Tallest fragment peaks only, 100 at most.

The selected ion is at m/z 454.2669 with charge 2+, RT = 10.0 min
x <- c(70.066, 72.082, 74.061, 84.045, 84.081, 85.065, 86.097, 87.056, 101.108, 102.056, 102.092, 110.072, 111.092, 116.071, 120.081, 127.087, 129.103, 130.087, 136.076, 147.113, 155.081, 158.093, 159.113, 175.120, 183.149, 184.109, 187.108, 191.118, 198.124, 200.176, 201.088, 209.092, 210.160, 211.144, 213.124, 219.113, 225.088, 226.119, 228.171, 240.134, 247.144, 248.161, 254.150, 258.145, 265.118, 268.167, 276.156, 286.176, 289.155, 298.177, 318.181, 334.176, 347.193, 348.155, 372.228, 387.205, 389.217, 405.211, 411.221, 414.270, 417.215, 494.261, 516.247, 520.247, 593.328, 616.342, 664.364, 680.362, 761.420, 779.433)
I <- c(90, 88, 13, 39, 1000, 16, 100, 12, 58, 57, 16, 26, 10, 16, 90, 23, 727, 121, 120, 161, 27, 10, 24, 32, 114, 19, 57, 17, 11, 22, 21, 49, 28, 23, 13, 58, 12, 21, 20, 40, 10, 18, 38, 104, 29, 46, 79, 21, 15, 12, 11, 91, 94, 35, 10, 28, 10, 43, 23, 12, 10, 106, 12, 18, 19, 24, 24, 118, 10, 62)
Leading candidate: KVSVFAEK
Conf.: 99%
Close rivals: none
PTMs: none
Molecular formula: C42H70N10O12
Backbone bonds with an ion: 7 of 7
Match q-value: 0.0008
Protein match: Glyceraldehyde-3-phosphate dehydrogenase (PF3D7_1462800, Q8IKK7)
Position in protein: 73-80
Observed mass: 906.519 Da
Residues whose order the peaks leave open: none
Peak identities: imm V = 72.082; imm E-H2O = 84.045; imm K-NH3 = 84.081; a1 = 101.108; imm E = 102.056; imm F = 120.081; y1-H2O = 129.103; y1-NH3 = 130.087; y1 = 147.113; a2 = 200.176; b2-H2O = 210.160; b2-NH3 = 211.144; b2 = 228.171; y2-H2O = 258.145; int VSV-H2O = 268.167; y2 = 276.156; int VSV = 286.176; b3-NH3 = 298.177; int VFA = 318.181; int SVF = 334.176; y3 = 347.193; int FAE = 348.155; int SVFA = 405.211; b4 = 414.270; y4 = 494.261; y5 = 593.328; y6 = 680.362; b7 = 761.420; y7 = 779.433

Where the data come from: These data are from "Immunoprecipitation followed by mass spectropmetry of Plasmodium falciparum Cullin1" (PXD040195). Source organism: Plasmodium falciparum 3D7. Conditions of this sample: material: parasite lysate (asexual erythrocytic stages); genotype: GFP-expressing control; treatment: GFP-Trap immunoprecipitation; time: asynchronous culture; medium: RPMI 1640-albumax with human erythrocytes; extract: GFP-Trap eluate, in-gel tryptic digest. The enzyme used for digestion was trypsin. The instrument was Q Exactive HF, and the fragmentation method was HCD.